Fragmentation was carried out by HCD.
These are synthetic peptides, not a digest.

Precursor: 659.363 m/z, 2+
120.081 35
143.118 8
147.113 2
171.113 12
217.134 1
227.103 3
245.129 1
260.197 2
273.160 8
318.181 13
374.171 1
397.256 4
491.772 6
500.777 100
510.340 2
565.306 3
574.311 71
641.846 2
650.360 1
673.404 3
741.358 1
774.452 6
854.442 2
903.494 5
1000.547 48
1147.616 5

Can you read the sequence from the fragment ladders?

The precursor ion at m/z 659.363 carries charge 2+, so its neutral mass is 1316.711 Da.

Here is the y series, read from the C-terminus and starting from water plus a proton (19.018):
y1 147.113: +128.095 = K
y2 260.197: +113.084 = L/I
y3 397.256: +137.059 = H
y4 510.340: +113.084 = L/I
y5 673.404: +163.064 = Y
y6 774.452: +101.048 = T
y7 903.494: +129.042 = E
y8 1000.547: +97.053 = P
y9 1147.616: +147.069 = F
End of the y ladder to MH+: 170.10 = a gap that could be A + V, or G + L/I

b ions in order from the N-terminus, measured from a proton (1.007):
b2 171.113: +170.106 = a gap that could be A + V, or G + L/I
b3 318.181: +147.068 = F

Putting the steps together: [170.106]FPETYLHLK. This is not a full sequence. Mass does not tell L from I, so L stands for either.

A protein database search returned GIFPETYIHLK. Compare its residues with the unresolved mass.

170.106: GI, 170.106 by calculation
The peptide's calculated mass is 1316.713 Da.

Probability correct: 0.99
Annotation:
Imm-F	120.081
a2	143.118
y1	147.113
b2	171.113
FP-CO internal	217.134
PE internal	227.103
FP internal	245.129
y2	260.197
b3	318.181
FPE internal	374.171
y3	397.256
y8-H2O^2+	491.772
y8^2+	500.777
y4	510.340
y9-H2O^2+	565.306
y9^2+	574.311
precursor-H2O^2+	650.360
y5	673.404
PETYIH internal	741.358
y6	774.452
y7	903.494
y8	1000.547
y9	1147.616